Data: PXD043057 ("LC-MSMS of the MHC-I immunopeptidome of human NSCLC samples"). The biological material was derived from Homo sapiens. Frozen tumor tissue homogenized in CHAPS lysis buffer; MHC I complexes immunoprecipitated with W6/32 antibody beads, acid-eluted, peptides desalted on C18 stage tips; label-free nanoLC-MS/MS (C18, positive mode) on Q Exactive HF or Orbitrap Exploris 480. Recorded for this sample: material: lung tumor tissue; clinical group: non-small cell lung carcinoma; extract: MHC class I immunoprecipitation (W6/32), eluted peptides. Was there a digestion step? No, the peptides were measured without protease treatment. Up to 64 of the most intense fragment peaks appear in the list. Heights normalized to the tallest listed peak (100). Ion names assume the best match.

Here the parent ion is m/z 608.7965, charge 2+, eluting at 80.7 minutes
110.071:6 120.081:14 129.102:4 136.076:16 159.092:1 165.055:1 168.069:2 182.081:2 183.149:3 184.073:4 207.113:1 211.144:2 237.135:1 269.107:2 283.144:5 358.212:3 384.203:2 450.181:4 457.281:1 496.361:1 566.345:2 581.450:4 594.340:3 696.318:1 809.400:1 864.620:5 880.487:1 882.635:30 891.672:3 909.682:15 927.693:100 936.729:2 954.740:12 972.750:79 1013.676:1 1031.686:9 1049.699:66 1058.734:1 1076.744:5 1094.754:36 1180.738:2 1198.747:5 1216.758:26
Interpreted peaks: y1 +Y 182.08; y3 +HM 450.18; y5 +FV 696.32; y6 +L 809.40; a2 283.14; Imm-H 110.07; Imm-F 120.08; Imm-Y 136.08
Putative peptide: FYPLFVHMY
Confidence: 90%
Other contenders: none
Mods: none; Explained intensity: 10%; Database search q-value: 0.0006; Source protein: Transcription initiation factor TFIID subunit 5 (TAF5, Q15542); Organism: Homo sapiens; Neutral mass: 1215.578 Da; Order taken from the database: F1-P3, F5-V6, H7-M8